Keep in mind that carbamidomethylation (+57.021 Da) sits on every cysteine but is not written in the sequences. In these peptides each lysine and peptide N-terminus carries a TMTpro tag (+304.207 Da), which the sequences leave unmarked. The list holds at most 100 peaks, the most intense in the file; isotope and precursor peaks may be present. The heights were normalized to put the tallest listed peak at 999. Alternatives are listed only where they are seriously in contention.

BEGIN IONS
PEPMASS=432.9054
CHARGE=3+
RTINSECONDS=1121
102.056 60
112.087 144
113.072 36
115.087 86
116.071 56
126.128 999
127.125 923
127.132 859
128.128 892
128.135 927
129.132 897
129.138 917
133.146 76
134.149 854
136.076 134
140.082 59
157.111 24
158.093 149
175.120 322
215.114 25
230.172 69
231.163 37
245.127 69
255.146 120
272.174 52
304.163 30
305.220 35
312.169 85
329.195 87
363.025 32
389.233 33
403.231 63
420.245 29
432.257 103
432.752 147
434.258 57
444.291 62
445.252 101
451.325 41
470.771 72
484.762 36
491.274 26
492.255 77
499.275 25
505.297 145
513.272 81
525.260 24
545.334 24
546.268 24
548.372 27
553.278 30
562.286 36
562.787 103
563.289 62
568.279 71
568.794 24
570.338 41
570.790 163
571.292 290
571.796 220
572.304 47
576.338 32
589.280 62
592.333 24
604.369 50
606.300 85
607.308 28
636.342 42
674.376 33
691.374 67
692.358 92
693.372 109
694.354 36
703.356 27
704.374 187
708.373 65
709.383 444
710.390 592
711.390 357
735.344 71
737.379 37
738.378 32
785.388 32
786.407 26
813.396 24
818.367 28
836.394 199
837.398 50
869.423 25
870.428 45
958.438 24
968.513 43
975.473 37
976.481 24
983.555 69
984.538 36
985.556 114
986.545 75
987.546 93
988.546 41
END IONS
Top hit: RTENYGPR, firm, 99%
Modified residues: only the fixed ones | Molecular formula: C49[13C]7H90N16[15N]2O17 | Calculated mass: 1295.6907 Da | Backbone bonds with an ion: 7 of 7 | Order not fixed by the main ion series: none
Annotated peaks: 102.056 (imm(E)); 112.087 (imm(R-NH3)); 126.128 (tag reporter); 127.125 (tag reporter); 127.132 (tag reporter); 128.128 (tag reporter); 128.135 (tag reporter); 129.132 (tag reporter); 129.138 (tag reporter); 133.146 (tag reporter); 134.149 (tag reporter); 136.076 (imm(Y)); 157.111 (y1-H2O); 158.093 (y1-NH3); 175.120 (y1); 231.163 (b1++); 255.146 (y2-NH3); 272.174 (y2); 312.169 (y3-NH3); 329.195 (y3); 403.231 (b4++); 484.762 (b5++); 492.255 (y4); 513.272 (b6++); 545.334 (b2-NH3); 553.278 (b7-NH3++); 589.280 (y5-NH3); 606.300 (y5); 607.308 (y5 isotope); 674.376 (b3-NH3); 735.344 (y6); 836.394 (y7); 837.398 (y7 isotope); 968.513 (b5)

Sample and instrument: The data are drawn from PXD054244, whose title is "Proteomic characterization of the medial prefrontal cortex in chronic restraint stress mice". The analysed material came from Mus musculus. Experimental condition: material: medial prefrontal cortex. For digestion, trypsin was used. The instrument in this experiment was Orbitrap Fusion Lumos.